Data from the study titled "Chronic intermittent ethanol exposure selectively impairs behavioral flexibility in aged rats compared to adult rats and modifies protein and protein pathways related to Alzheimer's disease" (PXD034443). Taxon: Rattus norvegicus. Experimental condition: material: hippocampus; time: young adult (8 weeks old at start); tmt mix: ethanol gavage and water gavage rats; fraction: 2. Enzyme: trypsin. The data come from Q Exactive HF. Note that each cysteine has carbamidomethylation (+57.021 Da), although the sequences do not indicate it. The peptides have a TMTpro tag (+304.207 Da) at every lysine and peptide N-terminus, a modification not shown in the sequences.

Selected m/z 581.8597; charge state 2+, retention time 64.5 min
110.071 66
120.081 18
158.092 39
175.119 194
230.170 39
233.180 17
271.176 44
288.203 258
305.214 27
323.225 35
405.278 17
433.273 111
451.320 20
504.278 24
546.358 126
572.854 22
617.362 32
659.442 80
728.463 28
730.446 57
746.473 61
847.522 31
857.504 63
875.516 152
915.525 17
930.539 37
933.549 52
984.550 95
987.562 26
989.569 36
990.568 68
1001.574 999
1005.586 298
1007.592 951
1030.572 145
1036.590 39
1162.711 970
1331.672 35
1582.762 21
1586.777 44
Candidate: QIISELR
How sure: 0.50
Alternative assignments: QLISEIR, probability 0.50
I/L variants: identical fragment masses.
Fragment assignments for the first candidate: 158.092 = y1-NH3, 175.119 = y1, 271.176 = y2-NH3, 288.203 = y2, 305.214 = tag ion, 405.278 = a1, 433.273 = b1, 504.278 = y4, 546.358 = b2, 572.854 = precursor-H2O++, 617.362 = y5, 659.442 = b3, 728.463 = b4-H2O, 730.446 = y6, 746.473 = b4, 847.522 = a5, 857.504 = b5-H2O, 875.516 = b5, 1162.711 = precursor